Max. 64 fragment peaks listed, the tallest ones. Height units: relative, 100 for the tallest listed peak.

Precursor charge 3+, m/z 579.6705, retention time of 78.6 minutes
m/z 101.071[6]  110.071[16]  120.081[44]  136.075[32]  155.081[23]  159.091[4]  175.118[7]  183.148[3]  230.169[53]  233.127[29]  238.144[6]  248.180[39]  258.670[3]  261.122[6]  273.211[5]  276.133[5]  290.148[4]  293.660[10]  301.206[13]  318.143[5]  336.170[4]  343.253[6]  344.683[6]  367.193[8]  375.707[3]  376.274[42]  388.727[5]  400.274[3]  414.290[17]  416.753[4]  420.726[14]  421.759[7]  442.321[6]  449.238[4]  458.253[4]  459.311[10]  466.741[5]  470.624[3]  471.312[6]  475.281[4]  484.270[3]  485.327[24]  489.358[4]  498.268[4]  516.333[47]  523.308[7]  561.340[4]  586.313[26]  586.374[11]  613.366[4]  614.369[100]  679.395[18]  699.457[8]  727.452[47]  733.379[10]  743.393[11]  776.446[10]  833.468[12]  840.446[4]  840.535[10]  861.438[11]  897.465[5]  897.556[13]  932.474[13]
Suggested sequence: [TMT6plex]-ALAEILGPYGM[Oxidation]K[TMT6plex] (prob. 99%)
Calculated monoisotopic mass: 1735.9948 Da | Precursor mass error: -3.0 ppm | Intensity explained: 60% | From protein: Nck-associated protein 1-like (Nckap1l, Q8K1X4) | Location: 839-850 | Taxon: Mus musculus | Precursor neutral mass: 1735.990 Da
Assigned peaks: 376.27 [y1]; 523.31 [y2]; 743.39 [y4]; 840.45 [y5]; 420.73 [y5^2+]; 897.47 [y6]; 449.24 [y6^2+]; 301.21 [b1]; 414.29 [b2]; 485.33 [b3]; 614.37 [b4]; 727.45 [b5]; 840.54 [b6]; 897.56 [b7]; 459.31 [y2-64]; 516.33 [y3-64]; 679.40 [y4-64]; 776.45 [y5-64]; 388.73 [y5-64^2+]; 833.47 [y6-64]; 273.21 [a1]; 586.37 [a4]; 699.46 [a5]; 318.14 [int(GPY)]; 136.08 [immonium Y]; 230.17 [intact tag]

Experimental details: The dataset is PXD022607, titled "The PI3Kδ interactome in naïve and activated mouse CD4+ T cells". Sample: Mus musculus. Conditions of this sample: material: CD4+ T cell blasts; extract: streptavidin affinity purification; mixed: p110δ-AviTag vs control pull-down, unstimulated vs TCR-stimulated. The digestion used trypsin. Instrument: Q Exactive Plus (fragmentation by HCD).